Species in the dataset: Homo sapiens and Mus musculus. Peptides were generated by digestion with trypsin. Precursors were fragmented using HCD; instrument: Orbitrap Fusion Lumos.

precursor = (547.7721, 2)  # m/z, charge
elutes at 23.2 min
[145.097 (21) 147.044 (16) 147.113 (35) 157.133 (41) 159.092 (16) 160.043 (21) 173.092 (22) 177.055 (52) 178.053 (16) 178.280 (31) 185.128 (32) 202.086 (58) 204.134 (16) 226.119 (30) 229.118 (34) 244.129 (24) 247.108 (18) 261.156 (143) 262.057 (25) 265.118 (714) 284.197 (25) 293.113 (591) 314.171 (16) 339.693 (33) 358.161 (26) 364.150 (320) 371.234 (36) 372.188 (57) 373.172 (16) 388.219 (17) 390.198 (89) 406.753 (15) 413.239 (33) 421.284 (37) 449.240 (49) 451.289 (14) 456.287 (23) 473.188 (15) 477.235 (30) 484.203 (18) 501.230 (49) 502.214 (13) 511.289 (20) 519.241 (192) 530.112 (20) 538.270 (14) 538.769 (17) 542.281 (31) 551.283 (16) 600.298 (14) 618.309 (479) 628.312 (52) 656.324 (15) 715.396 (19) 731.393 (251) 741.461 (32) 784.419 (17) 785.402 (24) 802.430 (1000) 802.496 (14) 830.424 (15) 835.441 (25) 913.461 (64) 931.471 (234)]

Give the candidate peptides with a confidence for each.
  YEAIVEENK (confidence 0.99)

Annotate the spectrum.
y1 = 147.11, internal AI-CO = 157.13, internal AI = 185.13, internal VE = 229.12, y2-NH3 = 244.13, y2 = 261.16, a2 = 265.12, internal AIV = 284.20, b2 = 293.11, internal EAI = 314.17, internal VEE = 358.16, b3 = 364.15, y3-H2O = 372.19, y3-NH3 = 373.17, y3 = 390.20, internal EAIV = 413.24, a4 = 449.24, b4 = 477.24, y4-H2O = 501.23, y4-NH3 = 502.21, y4 = 519.24, precursor-H2O++ = 538.77, y5-H2O = 600.30, y5 = 618.31, y6 = 731.39, y7-H2O = 784.42, y7-NH3 = 785.40, y7 = 802.43, y8-H2O = 913.46, y8 = 931.47

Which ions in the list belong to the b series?
b2, b3 and b4.

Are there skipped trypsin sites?
There are none.

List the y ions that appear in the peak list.
y1, y2, y3, y4, y5, y6, y7 and y8.

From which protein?
c-Myc-binding protein (MYCBP, Q99417, Homo sapiens), residues 76 to 84.